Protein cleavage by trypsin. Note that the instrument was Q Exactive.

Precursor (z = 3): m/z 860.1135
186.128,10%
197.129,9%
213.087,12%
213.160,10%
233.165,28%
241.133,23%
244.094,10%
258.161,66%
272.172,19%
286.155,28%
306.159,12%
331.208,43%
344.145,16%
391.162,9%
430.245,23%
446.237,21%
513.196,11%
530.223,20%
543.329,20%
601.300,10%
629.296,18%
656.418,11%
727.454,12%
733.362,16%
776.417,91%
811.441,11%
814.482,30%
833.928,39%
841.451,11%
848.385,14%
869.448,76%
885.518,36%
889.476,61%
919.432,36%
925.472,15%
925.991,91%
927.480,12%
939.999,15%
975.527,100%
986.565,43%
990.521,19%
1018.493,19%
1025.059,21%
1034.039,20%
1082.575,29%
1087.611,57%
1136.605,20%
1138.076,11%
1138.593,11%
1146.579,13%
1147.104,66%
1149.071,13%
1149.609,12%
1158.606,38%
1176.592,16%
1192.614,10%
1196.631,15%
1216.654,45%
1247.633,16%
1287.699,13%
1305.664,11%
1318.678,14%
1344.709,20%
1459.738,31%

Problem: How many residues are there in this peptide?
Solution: 25 residues in total.

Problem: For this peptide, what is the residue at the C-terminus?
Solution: R = arginine.

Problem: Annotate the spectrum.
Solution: y(3) +VGR 331.208 | y(4) +D 446.237 | y(9) 925.472 | y(16)^2 776.417 | y(17)^2 +D 833.928 | y(18)^2 +A 869.448 | y(19)^2 +L 925.991 | y(20)^2 +V 975.527 | y(21)^2 +V 1025.059 | y(22)^2 +D 1082.575 | y(23)^2 +E 1147.104 | y(24)^2 +V 1196.631 | b(2) +WV 286.155 | b(4) +ED 530.223 | b(5) +V 629.296 | b(7) +VL 841.451 | y(23)-H2O^2 1138.076 | y(23)-NH3^2 1138.593 | a(2) 258.161 | a(5) 601.300 | int. PD 213.087 | int. VL 213.160 | int. ADG 244.094 | int. VED 344.145

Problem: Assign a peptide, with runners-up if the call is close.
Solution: WVEDVVLADGGSVAVRPLGPDDVGR
Confidence: 99%
Lower-ranked matches: none close

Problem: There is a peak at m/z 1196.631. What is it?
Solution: At m/z 1196.631 the ion is y(24)^2, which denotes the last 24 residues (VEDVVLADGGSVAVRPLGPDDVGR), charge 2+.

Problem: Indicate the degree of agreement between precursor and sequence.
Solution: The calculated m/z is 860.1135, so the error is 0.0 ppm.